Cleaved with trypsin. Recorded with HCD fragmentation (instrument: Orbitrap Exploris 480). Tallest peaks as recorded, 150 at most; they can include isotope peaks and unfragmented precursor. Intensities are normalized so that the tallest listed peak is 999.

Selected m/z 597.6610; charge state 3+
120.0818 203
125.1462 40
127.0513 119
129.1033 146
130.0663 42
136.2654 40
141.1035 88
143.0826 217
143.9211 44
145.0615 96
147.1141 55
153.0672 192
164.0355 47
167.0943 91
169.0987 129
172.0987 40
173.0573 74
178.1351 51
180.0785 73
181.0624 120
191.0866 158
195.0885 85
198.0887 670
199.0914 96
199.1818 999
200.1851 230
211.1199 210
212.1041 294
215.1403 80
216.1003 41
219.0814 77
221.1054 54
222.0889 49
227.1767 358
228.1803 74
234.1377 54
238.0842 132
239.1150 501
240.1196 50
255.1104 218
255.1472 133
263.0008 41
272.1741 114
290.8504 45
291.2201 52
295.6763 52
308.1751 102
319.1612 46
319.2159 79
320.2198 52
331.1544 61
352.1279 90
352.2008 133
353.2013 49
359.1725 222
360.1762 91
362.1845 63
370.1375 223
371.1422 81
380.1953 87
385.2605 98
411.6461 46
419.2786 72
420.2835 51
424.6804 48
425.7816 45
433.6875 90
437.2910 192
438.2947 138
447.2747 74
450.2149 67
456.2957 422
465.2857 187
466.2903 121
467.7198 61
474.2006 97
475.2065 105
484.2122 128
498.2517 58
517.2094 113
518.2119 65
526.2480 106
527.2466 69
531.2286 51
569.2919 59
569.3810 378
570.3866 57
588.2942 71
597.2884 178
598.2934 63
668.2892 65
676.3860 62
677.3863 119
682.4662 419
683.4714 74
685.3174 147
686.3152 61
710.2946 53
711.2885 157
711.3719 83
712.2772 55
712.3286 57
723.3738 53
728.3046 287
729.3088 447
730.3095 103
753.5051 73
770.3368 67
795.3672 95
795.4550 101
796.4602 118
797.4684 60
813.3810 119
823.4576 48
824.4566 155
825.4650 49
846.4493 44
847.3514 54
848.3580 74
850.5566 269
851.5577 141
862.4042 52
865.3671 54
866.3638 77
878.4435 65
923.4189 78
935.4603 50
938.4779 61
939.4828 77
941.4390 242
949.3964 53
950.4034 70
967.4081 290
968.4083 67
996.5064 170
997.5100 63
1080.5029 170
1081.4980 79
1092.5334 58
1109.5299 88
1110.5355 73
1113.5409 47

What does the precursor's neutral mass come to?
The value is 1789.961 Da, the product of (m/z − 1.00728) and 3.

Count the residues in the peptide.
It has 16 residues.

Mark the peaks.
272.1741,y2 +PR
385.2605,y3 +L
456.2957,y4 +A
569.3810,y5 +L
682.4662,y6 +L
753.5051,y7 +A
850.5566,y8 +P
425.7816,y8^2
219.0814,b2 +SM
526.2480,b5 +AVH
712.3286,b6 +W
813.3810,b7 +T
941.4390,b8 +Q
1109.5299,b10 +PA
255.1472,y2-NH3
795.3672,b7-H2O
923.4189,b8-H2O
191.0866,a2
498.2517,a5
308.1751,int. AVH
527.2466,b5 iso1
570.3866,y5 iso1
683.4714,y6 iso1
851.5577,y8 iso1
1110.5355,b10 iso1

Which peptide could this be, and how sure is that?
SMAVHWTQPALLALPR
Reliability: secure